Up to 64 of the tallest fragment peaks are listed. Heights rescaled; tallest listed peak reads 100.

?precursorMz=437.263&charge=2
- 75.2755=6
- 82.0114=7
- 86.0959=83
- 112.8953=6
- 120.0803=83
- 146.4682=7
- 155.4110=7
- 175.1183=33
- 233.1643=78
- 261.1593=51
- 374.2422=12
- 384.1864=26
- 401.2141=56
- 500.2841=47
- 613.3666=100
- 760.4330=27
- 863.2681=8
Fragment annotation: 175.1183 is y1 +R, 401.2141 is y3 +PE, 500.2841 is y4 +V, 613.3666 is y5 +L, 760.4330 is y6 +F, 261.1593 is b2 +LF, 374.2422 is b3 +L, 384.1864 is y3-NH3, 233.1643 is a2, 86.0959 is immonium L/I, 120.0803 is immonium F
What it could be:
#1 LFLVPER | very strong, 99%
Modifications: none | Elemental formula: C42H68N10O10 | Calculated monoisotopic mass: 872.5120 Da | Intensity explained: 93% | Bond coverage: 5 of 6 | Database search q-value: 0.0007 | Precursor neutral mass: 872.511 Da | Stretches of unproven order: P5-E6

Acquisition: Material from Arabidopsis thaliana was analysed. Conditions of this sample: material: seedlings; time: 1 week old; genotype: gyf-1 complemented with pGYF1-GYF1-GFP; treatment: GFP-Trap pull-down; extract: GFP-Trap immunoprecipitate, on-bead digest. The protein sample was treated with trypsin for digestion. Instrument = Orbitrap Eclipse; fragmentation = HCD.